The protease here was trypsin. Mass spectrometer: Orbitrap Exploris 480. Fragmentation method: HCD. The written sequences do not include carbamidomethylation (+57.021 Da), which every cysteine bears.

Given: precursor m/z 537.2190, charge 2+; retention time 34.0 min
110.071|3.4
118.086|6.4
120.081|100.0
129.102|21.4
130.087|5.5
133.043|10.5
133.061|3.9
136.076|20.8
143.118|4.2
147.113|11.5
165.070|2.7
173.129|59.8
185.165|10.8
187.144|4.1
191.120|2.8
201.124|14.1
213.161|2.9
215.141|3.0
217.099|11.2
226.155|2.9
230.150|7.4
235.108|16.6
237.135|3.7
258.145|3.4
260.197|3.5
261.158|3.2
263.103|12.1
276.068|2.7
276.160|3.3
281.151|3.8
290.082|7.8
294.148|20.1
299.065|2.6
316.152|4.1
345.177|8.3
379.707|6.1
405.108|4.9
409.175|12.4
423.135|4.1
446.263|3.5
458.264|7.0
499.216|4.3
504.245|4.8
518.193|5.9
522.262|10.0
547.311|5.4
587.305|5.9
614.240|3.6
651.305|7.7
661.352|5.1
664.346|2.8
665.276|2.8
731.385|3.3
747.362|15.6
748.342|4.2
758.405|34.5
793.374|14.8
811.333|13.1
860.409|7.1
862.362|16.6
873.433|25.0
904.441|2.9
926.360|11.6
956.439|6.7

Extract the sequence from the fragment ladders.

Neutral mass 1072.423 Da (precursor m/z 537.2190, 2+).

y-ion series, C-terminus onward, starting at 19.018 (water plus a proton):
y1 147.113: +128.095 = K
y2 294.148: +147.035 = M(+15.99)
y3 409.175: +115.027 = D
y4 522.262: +113.087 = L/I
y5 651.305: +129.043 = E
y6 811.333: +160.028 = C(+57.02)
y7 926.360: +115.027 = D
Interval from the last y ion to the full peptide (MH+): 147.07 = F

b series, read from the N-terminus, starting from a proton (1.007):
b2 263.103: +262.096 = perhaps D + F, or M + M (order unknown)
b3 423.135: +160.032 = C(+57.02)

The match is the peptide FDCEIDM[Oxidation]K. Its calculated mass is 1072.421 Da. The masses do not tell L from I, so that choice is not read from the ladders.

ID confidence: 99%
Marked peaks:
120.081	imm F
129.102	y1-H2O
130.087	y1-NH3
133.043	imm C(cam)
147.113	y1
230.150	y2-CH4SO
235.108	a2
263.103	b2
294.148	y2
345.177	y3-CH4SO
405.108	DCE internal
409.175	y3
423.135	b3
458.264	y4-CH4SO
504.245	y4-H2O
518.193	DCEI internal
522.262	y4
587.305	y5-CH4SO
651.305	y5
811.333	y6
862.362	y7-CH4SO
926.360	y7